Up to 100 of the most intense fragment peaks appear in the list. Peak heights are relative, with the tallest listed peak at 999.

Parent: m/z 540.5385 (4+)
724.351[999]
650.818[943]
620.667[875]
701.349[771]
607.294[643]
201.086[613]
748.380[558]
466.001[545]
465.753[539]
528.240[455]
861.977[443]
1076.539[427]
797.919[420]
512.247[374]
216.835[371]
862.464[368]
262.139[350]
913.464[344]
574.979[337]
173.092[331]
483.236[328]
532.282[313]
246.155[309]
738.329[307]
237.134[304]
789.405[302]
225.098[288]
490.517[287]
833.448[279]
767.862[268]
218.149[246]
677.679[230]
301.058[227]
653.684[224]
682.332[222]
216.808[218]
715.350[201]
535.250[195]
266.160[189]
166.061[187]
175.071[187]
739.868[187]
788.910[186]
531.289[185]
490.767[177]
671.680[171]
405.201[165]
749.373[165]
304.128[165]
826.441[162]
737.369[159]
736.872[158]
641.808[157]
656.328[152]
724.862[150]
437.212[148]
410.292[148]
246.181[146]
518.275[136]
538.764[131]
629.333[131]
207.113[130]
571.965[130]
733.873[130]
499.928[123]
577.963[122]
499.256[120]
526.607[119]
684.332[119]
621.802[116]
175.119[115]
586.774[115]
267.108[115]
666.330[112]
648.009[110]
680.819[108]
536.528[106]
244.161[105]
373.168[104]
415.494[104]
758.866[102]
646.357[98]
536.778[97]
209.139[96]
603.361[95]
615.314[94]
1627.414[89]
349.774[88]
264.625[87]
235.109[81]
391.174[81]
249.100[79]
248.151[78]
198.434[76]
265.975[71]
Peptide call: AEVHKVPRPENEQLRNDK (prob. 99%)
Modifications: none | Chemical formula: C91H151N31O30 | Organism: Mus musculus
Matched peaks: a2 = 173.092, b2 = 201.086, y2 = 262.139, b4 = 437.212, y15^4 = 465.753, y15^4 M+1 = 466.001, y16^4 = 490.517, y16^4 M+1 = 490.767, y12^3 = 499.256, y4 = 532.282, y14^3 = 574.979, y15^3 = 620.667, y10^2 = 621.802, b11^2 = 629.333, b6-H2O = 646.357, y16^3 = 653.684, b17^3 = 671.680, y12-NH3^2 = 739.868, y12^2 = 748.380, b13-NH3^2 = 749.373, y13-H2O^2 = 788.910, y13-NH3^2 = 789.405, y13^2 = 797.919, y14^2 = 861.977
Probably mixed in: SSFSHYSGLKHEDK [z=3] - b2 = 175.071, y4 = 528.240, y7 = 826.441, y8 = 913.464, y9 = 1076.539

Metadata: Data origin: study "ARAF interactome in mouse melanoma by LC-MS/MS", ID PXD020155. The sample was obtained from Mus musculus. The sample: strain: NRAS-mutated mouse melanoma cells; material: cultured melanoma cells; medium: HAM F-12 with 10% fetal bovine serum; extract: anti-ARAF immunoprecipitation, on-bead tryptic digest. Enzyme used for proteolysis: trypsin. The instrument was Q Exactive HF-X, and the fragmentation method was HCD.